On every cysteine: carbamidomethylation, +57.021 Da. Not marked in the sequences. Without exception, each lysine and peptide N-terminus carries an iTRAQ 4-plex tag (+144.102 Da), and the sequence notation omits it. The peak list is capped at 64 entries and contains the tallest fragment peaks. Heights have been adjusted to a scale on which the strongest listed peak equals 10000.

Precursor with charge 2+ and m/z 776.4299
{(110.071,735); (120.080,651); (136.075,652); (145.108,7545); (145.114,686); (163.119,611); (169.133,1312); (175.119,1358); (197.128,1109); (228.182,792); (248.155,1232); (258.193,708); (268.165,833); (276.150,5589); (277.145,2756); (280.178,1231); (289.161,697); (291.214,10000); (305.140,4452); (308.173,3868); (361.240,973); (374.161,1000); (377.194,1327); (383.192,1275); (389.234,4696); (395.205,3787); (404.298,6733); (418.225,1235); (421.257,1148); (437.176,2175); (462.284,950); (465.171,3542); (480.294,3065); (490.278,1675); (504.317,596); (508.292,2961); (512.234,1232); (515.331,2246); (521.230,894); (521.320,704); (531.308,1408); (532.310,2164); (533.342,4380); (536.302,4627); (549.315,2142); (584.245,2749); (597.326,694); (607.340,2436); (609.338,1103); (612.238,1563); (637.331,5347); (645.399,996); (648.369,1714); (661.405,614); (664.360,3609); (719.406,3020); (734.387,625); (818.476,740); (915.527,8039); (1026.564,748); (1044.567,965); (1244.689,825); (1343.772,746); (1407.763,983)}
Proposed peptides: {"YSLEPVADELK": 0.99}
Monoisotopic mass: 1550.8436 Da; Precursor error: +1.1 ppm; Share of listed intensity explained: 55%; Protein match: Phosphoglycerate kinase 2 (Pgk2, P09041); Residues whose order the peaks leave open: none
Identified fragments:
291.214	y1
404.298	y2
533.342	y3
648.369	y4
719.406	y5
818.476	y6
915.527	y7
1044.567	y8
1244.689	y10
308.173	b1
395.205	b2
508.292	b3
637.331	b4
734.387	b5
515.331	y3-18
1026.564	y8-18
377.194	b2-18
490.278	b3-18
280.178	a1
480.294	a3
609.338	a4
169.133	int(PV-28)
197.128	int(PV)
268.165	int(PVA)
383.192	int(PVAD)
512.234	int(PVADE)
136.075	immonium Y
145.108	tag ion

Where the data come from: Species: Mus musculus. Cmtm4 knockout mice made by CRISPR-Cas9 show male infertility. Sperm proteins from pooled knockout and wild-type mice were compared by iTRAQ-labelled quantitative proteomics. Peptides were generated by digestion with trypsin. The spectra were recorded on Q Exactive.